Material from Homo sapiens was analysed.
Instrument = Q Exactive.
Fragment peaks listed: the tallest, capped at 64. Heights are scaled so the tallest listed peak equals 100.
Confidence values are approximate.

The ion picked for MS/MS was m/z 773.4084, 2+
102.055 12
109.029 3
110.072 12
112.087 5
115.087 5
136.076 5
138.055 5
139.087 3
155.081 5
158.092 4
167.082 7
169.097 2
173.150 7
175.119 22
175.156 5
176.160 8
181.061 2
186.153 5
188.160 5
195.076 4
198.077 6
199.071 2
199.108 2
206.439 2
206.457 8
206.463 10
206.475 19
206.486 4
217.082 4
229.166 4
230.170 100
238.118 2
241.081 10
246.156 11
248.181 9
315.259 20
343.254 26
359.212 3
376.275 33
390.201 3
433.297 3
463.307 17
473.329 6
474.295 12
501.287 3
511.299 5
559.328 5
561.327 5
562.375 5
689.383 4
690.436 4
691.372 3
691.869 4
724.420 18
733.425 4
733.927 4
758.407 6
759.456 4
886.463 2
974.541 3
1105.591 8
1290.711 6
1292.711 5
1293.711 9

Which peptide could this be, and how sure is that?
#1 (+229.16)-IMSQS(+79.97)QVSK(+229.16): 99%

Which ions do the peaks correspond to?
cleaved tag (230.170); a1 (315.259); b1 (343.254); y1 (376.275); y2 (463.307); b2 (474.295); b3 (561.327); y3 (562.375); b4 (689.383); y4 (690.436); precursor-H3PO4²⁺ (724.420); b5-H3PO4 (758.407); y5-H3PO4 (759.456); b6-H3PO4 (886.463); y7-H3PO4 (974.541); y8-H3PO4 (1105.591)

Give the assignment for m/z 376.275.
The signal at m/z 376.275 corresponds to y1, namely the last residue (K), charge 1+.

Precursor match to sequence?
Theoretical m/z 773.4092; mass error -1.1 ppm.

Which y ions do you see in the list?
y1, y2, y3 and y4.